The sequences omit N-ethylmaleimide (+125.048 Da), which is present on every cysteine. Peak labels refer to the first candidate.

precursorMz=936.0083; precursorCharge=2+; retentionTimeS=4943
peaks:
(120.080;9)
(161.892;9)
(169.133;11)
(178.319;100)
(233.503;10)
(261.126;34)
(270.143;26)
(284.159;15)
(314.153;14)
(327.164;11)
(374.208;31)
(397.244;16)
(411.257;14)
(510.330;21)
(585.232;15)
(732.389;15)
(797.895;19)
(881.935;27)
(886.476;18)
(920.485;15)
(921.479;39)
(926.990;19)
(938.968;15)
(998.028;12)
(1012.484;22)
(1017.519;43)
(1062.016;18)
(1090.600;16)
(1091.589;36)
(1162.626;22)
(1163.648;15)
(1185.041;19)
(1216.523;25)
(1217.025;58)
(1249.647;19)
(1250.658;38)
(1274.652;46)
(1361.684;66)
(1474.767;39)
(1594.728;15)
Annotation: {"y8": 732.39, "y11 +GEV": 1017.52, "y14 +GSL": 1274.65, "y15 +S": 1361.68, "y16 +L": 1474.77, "y19++ +PSI": 886.48, "b3 +VPS": 284.16, "b4 +I": 397.24, "b5 +L": 510.33, "a2": 169.13, "prec-H2O++": 926.99, "internal PSIL": 411.26}
What it could be:
1. VPSILSGSLGEVSDAAAAVK [good, 90%]
Calculated monoisotopic mass: 1870.0048 Da; Precursor error: -1.4 ppm; Share of listed intensity explained: 32%; Bonds covered: 7 of 19; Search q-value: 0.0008; Order not shown by the fragments: P2-S3, G7-L9, G10-V12, S13-K20

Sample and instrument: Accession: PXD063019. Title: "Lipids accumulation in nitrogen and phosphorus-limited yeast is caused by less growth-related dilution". Species in the dataset: Yarrowia lipolytica and Rhodotorula toruloides. The sample: strain: IFO0880; material: cells; method: label-free data-dependent acquisition, Orbitrap Fusion Lumos. Proteins were digested with trypsin. MS/MS fragmentation: HCD.